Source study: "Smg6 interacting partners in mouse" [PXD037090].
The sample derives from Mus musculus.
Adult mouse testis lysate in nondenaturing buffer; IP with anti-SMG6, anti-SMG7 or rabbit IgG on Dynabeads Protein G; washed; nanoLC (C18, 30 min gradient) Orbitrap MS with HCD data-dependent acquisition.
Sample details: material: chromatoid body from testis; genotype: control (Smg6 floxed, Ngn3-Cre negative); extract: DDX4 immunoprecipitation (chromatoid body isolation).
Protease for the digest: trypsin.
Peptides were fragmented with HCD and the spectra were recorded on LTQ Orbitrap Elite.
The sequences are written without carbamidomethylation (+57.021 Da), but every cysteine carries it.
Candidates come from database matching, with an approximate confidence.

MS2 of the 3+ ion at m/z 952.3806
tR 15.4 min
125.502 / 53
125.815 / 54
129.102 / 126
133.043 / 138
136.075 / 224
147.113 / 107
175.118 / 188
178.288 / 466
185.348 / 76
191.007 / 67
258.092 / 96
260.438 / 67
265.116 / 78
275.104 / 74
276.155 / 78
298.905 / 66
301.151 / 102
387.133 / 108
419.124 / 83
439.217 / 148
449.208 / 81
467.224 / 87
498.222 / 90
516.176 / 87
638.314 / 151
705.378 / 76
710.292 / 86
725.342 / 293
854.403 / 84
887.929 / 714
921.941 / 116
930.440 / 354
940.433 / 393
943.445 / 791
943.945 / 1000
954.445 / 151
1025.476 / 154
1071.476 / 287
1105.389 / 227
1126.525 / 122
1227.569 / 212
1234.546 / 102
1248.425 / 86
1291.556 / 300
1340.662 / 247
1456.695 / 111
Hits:
* GKDPCEEECPGSSMGYMSQSAQYEK (0.90)
PTMs: only the fixed ones; Precursor mass error: +0.3 ppm; Bond coverage: 11 of 24; Order not fixed by the main ion series: G1-D3, P4-C9, P10-M14, S18-Q19, A21-Q22
Peak assignments:
125.502 / 53 <?>
125.815 / 54 <?>
129.102 / 126 <y(1)-H2O>
133.043 / 138 <immonium C(cam)>
136.075 / 224 <immonium Y>
147.113 / 107 <y(1)>
175.118 / 188 <?>
178.288 / 466 <?>
185.348 / 76 <?>
191.007 / 67 <?>
258.092 / 96 <?>
260.438 / 67 <?>
265.116 / 78 <?>
275.104 / 74 <?>
276.155 / 78 <y(2)>
298.905 / 66 <?>
301.151 / 102 <b(3)>
387.133 / 108 <int(PCE)>
419.124 / 83 <int(CEE)>
439.217 / 148 <y(3)>
449.208 / 81 <?>
467.224 / 87 <?>
498.222 / 90 <?>
516.176 / 87 <int(PCEE)>
638.314 / 151 <y(5)>
705.378 / 76 <?>
710.292 / 86 <?>
725.342 / 293 <y(6)>
854.403 / 84 <?>
887.929 / 714 <?>
921.941 / 116 <?>
930.440 / 354 <?>
940.433 / 393 <y(8)>
943.445 / 791 <?>
943.945 / 1000 <?>
954.445 / 151 <?>
1025.476 / 154 <?>
1071.476 / 287 <y(9)>
1105.389 / 227 <b(9)>
1126.525 / 122 <?>
1227.569 / 212 <?>
1234.546 / 102 <y(10)>
1248.425 / 86 <?>
1291.556 / 300 <y(11)>
1340.662 / 247 <?>
1456.695 / 111 <?>